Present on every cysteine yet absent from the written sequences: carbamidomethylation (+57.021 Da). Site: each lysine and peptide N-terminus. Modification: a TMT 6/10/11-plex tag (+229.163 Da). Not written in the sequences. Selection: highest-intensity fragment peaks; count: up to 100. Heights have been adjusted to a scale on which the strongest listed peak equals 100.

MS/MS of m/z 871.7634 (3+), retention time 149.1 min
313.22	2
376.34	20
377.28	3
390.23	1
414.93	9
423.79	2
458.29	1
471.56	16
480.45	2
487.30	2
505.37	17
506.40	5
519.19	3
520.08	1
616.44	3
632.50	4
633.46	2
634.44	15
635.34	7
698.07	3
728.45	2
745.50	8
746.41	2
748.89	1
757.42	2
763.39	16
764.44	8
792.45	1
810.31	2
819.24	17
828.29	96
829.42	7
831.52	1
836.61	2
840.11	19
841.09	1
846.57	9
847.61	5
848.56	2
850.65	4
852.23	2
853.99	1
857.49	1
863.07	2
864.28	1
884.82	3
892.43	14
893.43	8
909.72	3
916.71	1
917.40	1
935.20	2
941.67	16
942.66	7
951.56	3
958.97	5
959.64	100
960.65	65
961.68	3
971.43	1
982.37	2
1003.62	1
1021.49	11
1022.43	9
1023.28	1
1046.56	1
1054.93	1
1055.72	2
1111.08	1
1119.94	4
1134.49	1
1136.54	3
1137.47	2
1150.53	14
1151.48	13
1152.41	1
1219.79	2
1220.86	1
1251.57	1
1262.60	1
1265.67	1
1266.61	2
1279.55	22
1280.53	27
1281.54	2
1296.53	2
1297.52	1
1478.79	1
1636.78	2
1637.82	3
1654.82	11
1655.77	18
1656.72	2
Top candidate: DLSSLTIPYEEDEEEEEK
Estimated probability: 99%
Mass error: +1.9 ppm; Intensity explained: 66%; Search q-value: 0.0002; Protein match: Src kinase-associated phosphoprotein 1 (SKAP1, Q86WV1); Position in protein: 211-228; Organism: Homo sapiens
Annotation: {"y1 +K": 376.34, "y2 +E": 505.37, "y3 +E": 634.44, "y4 +E": 763.39, "y5 +E": 892.43, "y6 +E": 1021.49, "y7 +D": 1136.54, "y9++ +EE": 698.07, "y11 +PY": 1654.82, "y11++": 828.29, "y13++ +TI": 935.20, "b4": 632.50, "b6 +LT": 846.57, "b7 +I": 959.64, "y3-H2O": 616.44, "y11-NH3": 1637.82, "b7-H2O": 941.67, "y11-H2O++ or y11-NH3++": 819.24, "y1 iso1": 377.28, "y2 iso1": 506.40, "b4 iso1": 633.46, "y3 iso1": 635.34, "y4 iso1": 764.44, "b6 iso1": 847.61, "y5 iso1": 893.43, "b7-H2O iso1": 942.66, "b7 iso1": 960.65, "y6 iso1": 1022.43, "y7 iso1": 1137.47}

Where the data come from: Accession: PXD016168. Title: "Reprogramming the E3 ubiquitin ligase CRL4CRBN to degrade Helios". The sample was sourced from Homo sapiens. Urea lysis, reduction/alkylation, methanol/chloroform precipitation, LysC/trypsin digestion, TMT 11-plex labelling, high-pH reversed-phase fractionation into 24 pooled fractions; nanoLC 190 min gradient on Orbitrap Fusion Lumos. The sample: run type: fraction series; strain: Jurkat; material: cells; health: T-cell acute lymphoblastic leukemia cell line; time: 4 hours; tmt channels: vehicle (DMSO) x3, ALV1 1 µM, ALV2 1 µM; fraction: 20. Digestion protease: trypsin. MS/MS on Orbitrap Fusion Lumos, fragmentation by CID. Expect fragment mass errors of up to 0.5 m/z.